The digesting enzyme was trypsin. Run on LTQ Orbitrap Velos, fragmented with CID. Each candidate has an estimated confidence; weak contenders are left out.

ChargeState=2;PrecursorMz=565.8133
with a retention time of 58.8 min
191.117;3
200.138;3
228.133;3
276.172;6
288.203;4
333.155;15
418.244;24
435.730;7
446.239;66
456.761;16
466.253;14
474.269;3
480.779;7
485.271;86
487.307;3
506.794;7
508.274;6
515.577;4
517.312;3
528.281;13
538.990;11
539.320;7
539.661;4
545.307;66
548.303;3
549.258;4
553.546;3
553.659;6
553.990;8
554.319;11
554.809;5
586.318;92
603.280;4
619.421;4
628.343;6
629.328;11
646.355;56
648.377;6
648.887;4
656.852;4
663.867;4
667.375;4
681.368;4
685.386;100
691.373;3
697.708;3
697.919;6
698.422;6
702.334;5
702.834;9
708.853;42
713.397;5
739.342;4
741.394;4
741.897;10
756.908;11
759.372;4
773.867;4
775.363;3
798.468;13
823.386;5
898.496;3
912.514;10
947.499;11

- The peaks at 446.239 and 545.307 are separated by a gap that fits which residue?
  The match is valine (V): gap 99.068, residue mass 99.068.

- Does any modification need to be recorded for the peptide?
  Nope.

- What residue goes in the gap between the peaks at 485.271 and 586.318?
  The difference is 101.047, which corresponds to threonine (T), residue mass 101.048.

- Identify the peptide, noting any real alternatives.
  #1 AFNIVTPPSGK (near certain, 99%)

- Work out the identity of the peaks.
  y5: 485.271
y6: 586.318
y7: 685.386
y8: 798.468
y9: 912.514
y9++: 456.761
b3: 333.155
b4: 446.239
b5: 545.307
b6: 646.355
y7-H2O: 667.375
b5-NH3: 528.281
b6-H2O: 628.343
b6-NH3: 629.328
a2: 191.117
a4: 418.244
a5: 517.312
NI-CO internal: 200.138
NI internal: 228.133
FNIV internal: 474.269

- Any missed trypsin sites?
  None.

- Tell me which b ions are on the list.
  b3, b4, b5 and b6.